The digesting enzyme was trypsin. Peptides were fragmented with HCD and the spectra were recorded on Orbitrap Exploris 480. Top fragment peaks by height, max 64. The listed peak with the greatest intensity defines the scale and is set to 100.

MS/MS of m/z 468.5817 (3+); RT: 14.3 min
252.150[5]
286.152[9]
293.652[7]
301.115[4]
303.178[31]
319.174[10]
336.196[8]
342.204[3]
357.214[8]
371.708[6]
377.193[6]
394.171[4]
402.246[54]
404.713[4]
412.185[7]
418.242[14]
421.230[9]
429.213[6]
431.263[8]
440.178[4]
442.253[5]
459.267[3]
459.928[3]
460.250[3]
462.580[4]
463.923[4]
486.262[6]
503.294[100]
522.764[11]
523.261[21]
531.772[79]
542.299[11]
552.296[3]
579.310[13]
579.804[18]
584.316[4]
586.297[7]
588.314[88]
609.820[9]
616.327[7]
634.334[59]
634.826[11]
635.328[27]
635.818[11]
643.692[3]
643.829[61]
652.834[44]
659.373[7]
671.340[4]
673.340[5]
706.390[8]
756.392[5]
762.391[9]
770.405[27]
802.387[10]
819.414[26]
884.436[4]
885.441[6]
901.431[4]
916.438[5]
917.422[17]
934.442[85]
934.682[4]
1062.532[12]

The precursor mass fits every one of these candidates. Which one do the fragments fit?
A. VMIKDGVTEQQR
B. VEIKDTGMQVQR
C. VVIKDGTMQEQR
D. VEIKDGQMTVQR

Answer: D
The b and y ions that match come to 2 for A, 9 for B, 3 for C and 14 for D.

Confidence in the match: 0.99
Marked peaks:
mz,ion
303.178,y2+
402.246,y3+
503.294,y4+
252.150,y4++
634.334,y5+
762.391,y6+
819.414,y7+
934.442,y8+
1062.532,y9+
531.772,y9++
588.314,y10++
652.834,y11++
342.204,b3+
770.405,b7+
286.152,y2-NH3+
486.262,y4-NH3+
616.327,y5-H2O+
802.387,y7-NH3+
916.438,y8-H2O+
917.422,y8-NH3+
522.764,y9-H2O++
523.261,y9-NH3++
579.310,y10-H2O++
579.804,y10-NH3++
643.829,y11-H2O++
377.193,b7-NH3++
462.580,precursor-H2O+++
301.115,int(DGQ)
357.214,int(IKD)
429.213,int(KDGQ)